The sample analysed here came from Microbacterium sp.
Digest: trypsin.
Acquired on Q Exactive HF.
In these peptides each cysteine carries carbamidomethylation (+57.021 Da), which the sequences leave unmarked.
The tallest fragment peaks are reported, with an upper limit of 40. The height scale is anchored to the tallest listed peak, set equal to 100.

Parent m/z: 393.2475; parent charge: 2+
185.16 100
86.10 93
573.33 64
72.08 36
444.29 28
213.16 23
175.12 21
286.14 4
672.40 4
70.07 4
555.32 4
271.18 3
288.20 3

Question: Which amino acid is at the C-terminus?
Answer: Arginine, i.e. R.

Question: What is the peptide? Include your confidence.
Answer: LVEGVIR
Estimated confidence: 99%

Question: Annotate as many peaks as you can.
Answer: 72.08: imm V, 86.10: imm L/I, 175.12: y1+, 185.16: a2+, 213.16: b2+, 271.18: y2-NH3+, 286.14: int VEG, 288.20: y2+, 444.29: y4+, 555.32: y5-H2O+, 573.33: y5+, 672.40: y6+

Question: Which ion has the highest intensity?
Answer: At m/z 185.16: a2+, corresponding to the first 2 residues (LV), charge 1+, minus CO.

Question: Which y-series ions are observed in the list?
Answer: y1, y2, y4, y5 and y6.

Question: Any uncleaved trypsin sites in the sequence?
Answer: Missed cleavages: none.

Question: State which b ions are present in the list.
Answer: b2.